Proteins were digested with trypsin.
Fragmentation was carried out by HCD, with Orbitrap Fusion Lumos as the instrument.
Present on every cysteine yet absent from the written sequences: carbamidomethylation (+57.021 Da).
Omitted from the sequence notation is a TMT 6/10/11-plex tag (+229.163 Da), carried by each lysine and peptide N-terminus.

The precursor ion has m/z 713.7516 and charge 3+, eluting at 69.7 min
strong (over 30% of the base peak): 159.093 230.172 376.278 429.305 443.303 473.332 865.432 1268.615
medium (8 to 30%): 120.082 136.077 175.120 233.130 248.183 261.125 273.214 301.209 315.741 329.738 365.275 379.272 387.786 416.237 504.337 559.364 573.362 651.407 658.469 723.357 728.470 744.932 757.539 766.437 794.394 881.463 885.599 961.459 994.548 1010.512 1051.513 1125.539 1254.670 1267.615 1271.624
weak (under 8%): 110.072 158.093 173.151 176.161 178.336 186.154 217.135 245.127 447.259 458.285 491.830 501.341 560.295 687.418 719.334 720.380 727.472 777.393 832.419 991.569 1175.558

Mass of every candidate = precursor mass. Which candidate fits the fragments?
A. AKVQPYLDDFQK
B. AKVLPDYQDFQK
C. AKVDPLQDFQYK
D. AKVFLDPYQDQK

A, i.e. AKVQPYLDDFQK.

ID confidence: 99%
Ions assigned: {"y1 +K": 376.278, "y2 +Q": 504.337, "y3 +F": 651.407, "y4 +D": 766.437, "y5 +D": 881.463, "y6 +L": 994.548, "y8 +PY": 1254.670, "b1 +A": 301.209, "b2 +K": 658.469, "b2²⁺": 329.738, "b3 +V": 757.539, "b3²⁺": 379.272, "b4 +Q": 885.599, "b4²⁺": 443.303, "b5²⁺ +P": 491.830, "b6²⁺ +Y": 573.362, "b8²⁺ +LD": 687.418, "b9²⁺ +D": 744.932, "a1": 273.214, "immonium F": 120.082, "immonium Y": 136.077, "whole tag": 230.172}
Likely interfering peptide: ADGSYAAWLSR [z=2] - y1 175.120, b2 416.237, b4 560.295, b5 723.357, b6 794.394, b7 865.432, y9 1010.512, b8 1051.513, y10 1125.539